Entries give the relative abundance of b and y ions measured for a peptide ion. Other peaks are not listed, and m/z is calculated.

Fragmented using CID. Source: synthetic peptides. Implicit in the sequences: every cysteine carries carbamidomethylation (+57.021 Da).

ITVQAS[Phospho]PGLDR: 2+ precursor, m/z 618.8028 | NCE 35
- 557.304[100] [y5]
- 511.737[84] [y9++]
- 795.340[78] [y7]
- 724.303[63] [y6]
- 462.203[46] [y8++]
- 513.303[36] [b5]
- 1022.467[34] [y9]
- 562.261[29] [y10++]
- 442.266[20] [b4]
- 290.146[19] [y2]
- 215.139[12] [b2]
- 460.251[8] [y4]
- 1062.487[7] [b10]
- 923.398[6] [y8]
- 314.207[4] [b3]
- 680.302[4] [b6]
- 947.460[4] [b9]
- 175.119[3] [y1]
- 403.230[3] [y3]
- 1123.514[3] [y10]
- 398.173[2] [y7++]
- 777.354[2] [b7]

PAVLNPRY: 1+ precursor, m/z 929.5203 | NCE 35
- 748.446[100] [b7]
- 435.235[48] [y3]
- 495.293[34] [b5]
- 549.278[11] [y4]
- 381.250[10] [b4]
- 662.362[10] [y5]
- 592.345[5] [b6]
- 832.468[5] [y7]
- 268.166[4] [b3]
- 761.430[4] [y6]
- 338.182[2] [y2]

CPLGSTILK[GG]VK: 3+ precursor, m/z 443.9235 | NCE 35
- 601.403[100] [y4]
- 488.319[82] [y3]
- 616.276[47] [b6]
- 729.360[45] [b7]
- 301.205[44] [y4++]
- 246.181[25] [y2]
- 357.747[16] [y5++]
- 542.795[12] [b9++]
- 842.444[8] [b8]
- 147.113[5] [y1]
- 592.329[5] [b10++]
- 408.271[4] [y6++]
- 515.228[4] [b5]
- 714.487[4] [y5]
- 244.663[3] [y3++]
- 371.175[3] [b3]
- 428.196[2] [b4]
- 480.298[2] [y8++]
- 536.840[2] [y9++]

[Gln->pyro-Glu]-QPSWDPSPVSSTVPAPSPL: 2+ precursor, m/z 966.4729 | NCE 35
- 581.329[100] [y6]
- 1351.616[34] [b13]
- 413.239[23] [y4]
- 1335.715[19] [y14]
- 1519.706[17] [b15]
- 1151.500[13] [b11]
- 597.230[11] [b5]
- 781.315[10] [b7]
- 955.509[10] [y10]
- 680.398[8] [y7]
- 1450.742[8] [y15]
- 1703.791[8] [b17]
- 977.436[6] [b9]
- 868.477[5] [y9]
- 482.203[4] [b4]
- 1064.468[4] [b10]
- 1252.548[2] [b12]
- 484.277[1] [y5]

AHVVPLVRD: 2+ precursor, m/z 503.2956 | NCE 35
- 599.351[100] [y5]
- 797.488[98] [y7]
- 698.420[82] [y6]
- 308.172[78] [b3]
- 209.103[56] [b2]
- 407.240[42] [b4]
- 467.777[31] [y8++]
- 436.777[12] [b8++]
- 290.146[9] [y2]
- 309.192[8] [b6++]
- 389.214[3] [y3]
- 617.377[3] [b6]
- 716.445[3] [b7]

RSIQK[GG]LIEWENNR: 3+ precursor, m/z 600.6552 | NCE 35
- 847.369[100] [y6]
- 485.283[86] [b4]
- 718.327[84] [y5]
- 532.247[48] [y4]
- 477.298[44] [b7++]
- 541.819[34] [b8++]
- 420.756[29] [b6++]
- 960.453[29] [y7]
- 403.205[27] [y3]
- 840.505[21] [b6]
- 357.224[18] [b3]
- 634.859[17] [b9++]
- 699.380[15] [b10++]
- 727.421[14] [b5]
- 953.589[13] [b7]
- 480.730[6] [y7++]
- 359.667[5] [y5++]
- 364.214[5] [b5++]
- 243.145[4] [b4++]
- 289.162[4] [y2]
- 658.341[4] [y9++]
- 813.423[4] [b12++]
- 1082.632[4] [b8]
- 244.140[3] [b2]
- 424.188[3] [y6++]
- 537.272[3] [y8++]
- 1073.537[3] [y8]
- 756.402[2] [b11++]

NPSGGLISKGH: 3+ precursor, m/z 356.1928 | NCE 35
- 428.225[100] [y4]
- 476.764[82] [y10++]
- 384.722[58] [y8++]
- 341.193[26] [y3]
- 212.103[24] [b2]
- 271.158[16] [y5++]
- 526.262[11] [b6]
- 214.616[8] [y4++]
- 299.135[8] [b3]
- 213.098[5] [y2]
- 327.700[5] [y6++]
- 541.309[5] [y5]

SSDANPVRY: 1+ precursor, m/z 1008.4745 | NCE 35
- 719.383[100] [y6]
- 827.401[11] [b8]
- 534.303[5] [y4]
- 834.410[3] [y7]
- 648.346[2] [y5]
- 671.299[1] [b7]

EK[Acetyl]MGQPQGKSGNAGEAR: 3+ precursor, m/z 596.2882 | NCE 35
- 744.355[100] [y15++]
- 513.755[46] [b9++]
- 557.271[21] [b10++]
- 678.322[21] [b13++]
- 432.220[19] [y4]
- 674.322[19] [y7]
- 761.354[11] [y8]
- 503.257[10] [y5]
- 585.782[10] [b11++]
- 586.294[9] [y12++]
- 617.300[9] [y6]
- 771.354[7] [b15++]
- 246.156[6] [y2]
- 616.276[6] [b5]
- 642.804[6] [b12++]
- 421.197[4] [b7++]
- 706.833[3] [b14++]
- 946.470[3] [y10]
- 1026.504[3] [b9]
- 375.199[2] [y3]
- 381.180[2] [y8++]
- 806.873[2] [b16++]
- 829.407[2] [y16++]
- 841.387[2] [b7]
- 431.196[1] [b3]
- 488.217[1] [b4]

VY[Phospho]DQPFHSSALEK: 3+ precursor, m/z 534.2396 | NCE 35
- 751.322[100] [y12++]
- 527.705[84] [b8++]
- 634.341[53] [y6]
- 458.132[52] [b3]
- 508.264[50] [y9++]
- 629.807[49] [y11++]
- 771.400[43] [y7]
- 586.191[34] [b4]
- 343.105[28] [b2]
- 386.203[28] [y7++]
- 484.189[28] [b7++]
- 606.740[23] [b10++]
- 683.244[17] [b5]
- 572.293[16] [y10++]
- 1015.521[12] [y9]
- 547.309[11] [y5]
- 663.282[10] [b11++]
- 727.803[10] [b12++]
- 460.277[9] [y4]
- 830.312[9] [b6]
- 276.155[7] [y2]
- 389.239[4] [y3]
- 918.468[4] [y8]
- 571.221[3] [b9++]
- 1212.472[2] [b10]
- 274.158[1] [y5++]
- 967.371[1] [b7]
- 1325.556[1] [b11]

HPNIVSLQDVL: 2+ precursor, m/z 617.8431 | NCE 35
- 552.296[100] [b10++]
- 502.762[15] [b9++]
- 561.314[10] [b5]
- 1004.516[8] [b9]
- 889.489[5] [b8]
- 674.372[4] [y6]
- 761.430[4] [b7]
- 474.256[3] [y4]
- 445.248[2] [b8++]
- 587.340[2] [y5]
- 648.346[2] [b6]
- 346.197[1] [y3]
- 462.246[1] [b4]

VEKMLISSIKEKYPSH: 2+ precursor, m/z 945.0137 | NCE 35
- 1549.866[100] [b13]
- 1175.605[88] [y10]
- 830.958[61] [y14++]
- 823.963[57] [b14++]
- 888.457[57] [y7]
- 1386.802[57] [b12]
- 867.479[51] [b15++]
- 1001.541[51] [y8]
- 340.162[39] [y3]
- 1532.814[39] [y13]
- 714.422[33] [b6]
- 1088.573[33] [y9]
- 1288.690[32] [y11]
- 1258.708[27] [b11]
- 1733.951[27] [b15]
- 503.225[25] [y4]
- 766.911[23] [y13++]
- 775.437[21] [b13++]
- 760.362[20] [y6]
- 1401.774[20] [y12]
- 631.320[19] [y5]
- 601.338[18] [b5]
- 1129.665[16] [b10]
- 895.479[13] [y15++]
- 488.254[10] [b4]
- 801.454[10] [b7]
- 693.905[8] [b12++]
- 357.213[5] [b3]
- 701.390[4] [y12++]
- 444.747[3] [b8++]
- 588.306[3] [y10++]
- 544.790[2] [y9++]
- 1646.919[2] [b14]

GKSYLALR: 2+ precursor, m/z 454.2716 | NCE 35
- 722.420[100] [y6]
- 635.388[32] [y5]
- 186.124[30] [b2]
- 472.324[17] [y4]
- 359.240[14] [y3]
- 436.219[14] [b4]
- 425.761[5] [y7++]
- 273.156[4] [b3]
- 288.203[4] [y2]
- 549.303[4] [b5]
- 175.119[3] [y1]
- 733.424[3] [b7]
- 620.340[2] [b6]